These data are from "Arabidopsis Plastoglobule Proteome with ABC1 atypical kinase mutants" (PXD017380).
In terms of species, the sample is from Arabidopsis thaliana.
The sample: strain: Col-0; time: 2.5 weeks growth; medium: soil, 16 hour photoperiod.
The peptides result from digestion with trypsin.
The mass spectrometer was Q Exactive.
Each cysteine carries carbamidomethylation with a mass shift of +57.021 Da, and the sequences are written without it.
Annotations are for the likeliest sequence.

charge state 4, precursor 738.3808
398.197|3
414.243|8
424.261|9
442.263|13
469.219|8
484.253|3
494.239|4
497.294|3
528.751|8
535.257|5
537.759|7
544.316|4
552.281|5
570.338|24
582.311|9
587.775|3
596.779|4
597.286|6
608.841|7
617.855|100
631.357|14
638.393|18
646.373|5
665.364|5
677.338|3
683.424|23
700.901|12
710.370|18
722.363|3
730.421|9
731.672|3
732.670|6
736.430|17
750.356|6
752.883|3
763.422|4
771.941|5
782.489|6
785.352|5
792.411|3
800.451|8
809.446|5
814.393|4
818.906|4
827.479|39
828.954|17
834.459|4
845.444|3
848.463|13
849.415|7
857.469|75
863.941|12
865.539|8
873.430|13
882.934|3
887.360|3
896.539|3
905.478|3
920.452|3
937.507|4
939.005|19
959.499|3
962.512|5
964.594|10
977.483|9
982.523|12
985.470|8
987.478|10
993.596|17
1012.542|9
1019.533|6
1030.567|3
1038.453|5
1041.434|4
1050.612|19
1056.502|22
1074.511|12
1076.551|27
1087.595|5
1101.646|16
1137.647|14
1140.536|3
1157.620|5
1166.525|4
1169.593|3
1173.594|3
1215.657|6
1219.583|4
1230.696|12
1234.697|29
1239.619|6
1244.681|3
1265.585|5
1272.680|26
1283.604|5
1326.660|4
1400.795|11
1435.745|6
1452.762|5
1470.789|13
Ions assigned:
442.263	y4
638.393	y6 +PV
964.594	y9 +VQV
1101.646	y10 +H
1230.696	y11 +E
1400.795	y13 +GL
700.901	y13 2+
736.430	y14 2+ +A
771.941	y15 2+ +A
800.451	y16 2+ +G
828.954	y17 2+ +G
857.469	y18 2+ +G
939.005	y19 2+ +Y
982.523	y20 2+ +S
469.219	b4
582.311	b5 +L
710.370	b6 +Q
873.430	b7 +Y
987.478	b8 +N
494.239	b8 2+
1074.511	b9 +S
537.759	b9 2+
424.261	y4-H2O
763.422	y15-NH3 2+
848.463	y18-H2O 2+
646.373	b6-CH4SO
1056.502	b9-H2O
528.751	b9-H2O 2+
1219.583	b10-H2O
845.444	a7
Possible peptides:
1) LM[+15.9949]HALQYNSYGGGAAGLEHVQVPVPTPK, probability 0.99
PTMs: oxidation on M2; Elemental formula: C132H204N36O39S; Calculated monoisotopic mass: 2949.4807 Da; Mass error: +4.5 ppm; Matched intensity: 39%; Cleavages seen: 17 of 27; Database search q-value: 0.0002; Residues the ladder does not order: L1-A4, G16-L17, V20-V22, P23-V24, P25-K28
Likely also present: LEPSGPNVLPLNAR (2+), giving y5 570.338, y6 683.424, y7 782.489, y8 896.539, y9 993.596, y10 1050.612, y11 1137.647, y12 1234.697